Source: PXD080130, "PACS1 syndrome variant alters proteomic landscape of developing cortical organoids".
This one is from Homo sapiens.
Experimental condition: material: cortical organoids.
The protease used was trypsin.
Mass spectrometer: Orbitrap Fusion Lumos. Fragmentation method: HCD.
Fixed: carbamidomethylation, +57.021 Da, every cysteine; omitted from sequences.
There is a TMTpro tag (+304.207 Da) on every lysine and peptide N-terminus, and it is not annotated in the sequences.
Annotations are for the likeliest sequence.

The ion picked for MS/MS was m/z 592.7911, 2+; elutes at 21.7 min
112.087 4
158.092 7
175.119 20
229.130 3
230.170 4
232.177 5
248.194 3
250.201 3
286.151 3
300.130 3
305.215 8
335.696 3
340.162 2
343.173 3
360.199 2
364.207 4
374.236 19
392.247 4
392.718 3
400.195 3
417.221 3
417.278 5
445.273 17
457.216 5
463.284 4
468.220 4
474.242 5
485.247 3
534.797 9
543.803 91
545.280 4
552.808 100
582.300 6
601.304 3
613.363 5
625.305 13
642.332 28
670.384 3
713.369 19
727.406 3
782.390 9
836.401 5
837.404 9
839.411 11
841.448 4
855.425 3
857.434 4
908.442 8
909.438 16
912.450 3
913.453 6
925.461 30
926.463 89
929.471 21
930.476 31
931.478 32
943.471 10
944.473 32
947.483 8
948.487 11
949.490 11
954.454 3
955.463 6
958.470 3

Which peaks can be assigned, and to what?
543.803 prec-H3PO4^2
642.332 y_8
175.119 y_1
713.369 y_9
445.273 b_2-H3PO4
625.305 y_8-NH3
305.215 tag ion
158.092 y_1-NH3
474.242 y_6
613.363 b_4-H3PO4
457.216 y_6-NH3
841.448 b_8-H3PO4
545.280 y_7
112.087 imm(R-NH3)
229.130 y_2-NH3
343.173 y_4-NH3
417.221 y_5
400.195 y_5-NH3
727.406 b_6-H3PO4
670.384 b_5-H3PO4
286.151 y_3-NH3
340.162 PAGGG internal
360.199 y_4

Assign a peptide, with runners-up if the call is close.
S(ph)APAGGGGAR
Estimated probability: 99%

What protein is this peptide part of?
Protein phosphatase 1 regulatory subunit 3E (PPP1R3E, Q9H7J1), residues 66 to 75.